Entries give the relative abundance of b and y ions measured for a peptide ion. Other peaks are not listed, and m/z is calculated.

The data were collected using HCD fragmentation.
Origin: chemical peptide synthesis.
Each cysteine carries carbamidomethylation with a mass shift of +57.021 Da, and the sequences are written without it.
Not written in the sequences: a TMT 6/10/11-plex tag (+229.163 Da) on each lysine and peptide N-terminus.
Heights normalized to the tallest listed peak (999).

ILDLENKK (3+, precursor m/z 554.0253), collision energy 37
343.254  369 b1
367.270  61 y2++
376.276  200 y1
424.292  323 y3++
456.338  138 b2
488.813  108 y4++
545.355  999 y5++
571.365  738 b3
602.869  246 y6++
642.900  92 b7++
659.411  661 y7++
684.449  92 b4
733.534  31 y2
813.492  154 b5
847.577  46 y3
927.535  46 b6
976.619  46 y4
1089.703  31 y5
1204.730  31 y6
1317.814  15 y7

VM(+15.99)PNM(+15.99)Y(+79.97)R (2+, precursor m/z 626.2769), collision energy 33
175.119  390 y1
329.239  999 b1
418.149  90 y2
476.274  579 b2
679.227  40 y4
687.370  80 b4
776.280  340 y5
834.405  80 b5
923.315  100 y6

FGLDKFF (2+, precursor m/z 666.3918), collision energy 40
377.239  310 b1
434.260  260 b2
510.318  210 b5++
547.344  190 b3
583.852  130 b6++
662.371  999 b4
670.413  699 y3
785.440  170 y4
898.524  60 y5
955.545  380 y6

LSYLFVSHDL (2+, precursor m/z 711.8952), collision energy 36
343.254  160 b1
384.188  360 y3
430.286  130 b2
471.220  210 y4
570.288  40 y5
588.834  40 b8++
593.350  380 b3
646.348  290 b9++
706.434  889 b4
853.502  999 b5
952.570  509 b6
1039.603  410 b7

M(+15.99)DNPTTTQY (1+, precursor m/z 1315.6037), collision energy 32
310.140  50 y2
377.206  170 b1
492.233  649 b2
606.275  999 b3
703.328  130 b4
710.336  509 y6
804.376  350 b5
824.378  130 y7
905.424  320 b6
1006.471  240 b7
1134.530  220 b8

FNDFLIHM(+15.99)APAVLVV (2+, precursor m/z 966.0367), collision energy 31
217.155  20 y2
377.239  30 b1
491.282  20 b2
558.806  320 b7++
597.397  100 y6
606.308  180 b3
632.323  609 b8++
667.842  999 b9++
716.368  100 b10++
720.900  10 y13++
751.887  719 b11++
753.377  60 b4
801.421  889 b12++
857.963  709 b13++
866.461  270 b5
907.497  230 b14++
952.528  40 y9
979.545  430 b6
1116.604  190 b7
1263.639  90 b8
1325.765  10 y12
1334.677  110 b9

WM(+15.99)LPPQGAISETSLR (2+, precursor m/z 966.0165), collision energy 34
175.119  225 y1
288.203  25 y2
375.235  50 y3
416.250  500 b1
476.283  200 y4
563.285  624 b2
579.809  25 y11++
628.336  350 y12++
676.369  524 b3
692.357  75 y6
773.422  50 b4
805.441  50 y7
876.479  50 y8
998.533  25 b6
1061.559  25 y10
1126.592  25 b8
1158.611  200 y11
1239.676  50 b9
1255.664  999 y12
1368.748  125 y13
1515.784  25 y14

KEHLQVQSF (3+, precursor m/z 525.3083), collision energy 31
166.086  200 y1
253.118  170 y2
358.739  30 b2++
381.177  10 y3
427.268  250 b3++
483.810  350 b4++
547.840  999 b5++
597.374  490 b6++
661.403  400 b7++
704.919  60 b8++
716.471  10 b2
853.530  10 b3
966.614  10 b4

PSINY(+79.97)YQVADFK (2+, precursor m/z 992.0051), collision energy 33
376.276  599 y1
414.255  180 b2
523.344  999 y2
527.339  220 b3
638.371  180 y3
641.382  100 b4
709.408  290 y4
808.477  120 y5
884.412  110 b5
936.535  60 y6
1047.475  80 b6
1099.599  110 y7
1175.534  100 b7
1274.602  110 b8
1345.639  80 b9
1456.671  70 y9
1460.666  370 b10
1607.734  80 b11

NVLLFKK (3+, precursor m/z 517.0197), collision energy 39
344.213  999 b1
367.270  130 y2++
376.276  869 y1
440.805  370 y3++
443.282  749 b2
497.347  490 y4++
553.889  839 y5++
556.366  779 b3
587.392  270 b6++
603.423  599 y6++
669.450  460 b4
733.534  170 y2
816.518  150 b5
880.602  290 y3
993.686  160 y4
1106.770  70 y5

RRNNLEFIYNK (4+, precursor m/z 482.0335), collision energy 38
257.491  10 b4+++
338.200  230 b6+++
376.276  290 y1
385.733  30 b4++
386.271  10 b1
387.223  90 b7+++
442.275  40 b5++
490.319  549 y2
506.796  999 b6++
580.330  639 b7++
636.872  170 b8++
653.382  210 y3
718.404  20 b9++